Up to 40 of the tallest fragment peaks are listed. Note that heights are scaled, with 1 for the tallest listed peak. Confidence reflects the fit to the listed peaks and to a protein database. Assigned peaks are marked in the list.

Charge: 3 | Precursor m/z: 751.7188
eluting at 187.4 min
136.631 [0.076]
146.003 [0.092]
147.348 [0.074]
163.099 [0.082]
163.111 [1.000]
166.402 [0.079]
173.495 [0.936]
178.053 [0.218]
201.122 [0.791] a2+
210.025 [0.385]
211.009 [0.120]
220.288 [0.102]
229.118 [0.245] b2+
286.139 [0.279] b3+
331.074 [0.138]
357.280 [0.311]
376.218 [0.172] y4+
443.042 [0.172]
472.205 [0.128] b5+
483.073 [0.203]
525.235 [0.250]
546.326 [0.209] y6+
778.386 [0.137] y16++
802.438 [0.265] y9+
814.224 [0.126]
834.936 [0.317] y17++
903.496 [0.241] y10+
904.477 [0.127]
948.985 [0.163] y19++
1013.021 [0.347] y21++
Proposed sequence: DLGADIIVDMATLTGAQGIATGK, carrying a sodium ion in place of a proton (+21.982 Da) at an undetermined site
Probability: 40%

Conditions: Organism: Mus musculus. Digestion enzyme: trypsin. The mass spectrometer used was Orbitrap Fusion Lumos, with HCD as the fragmentation method.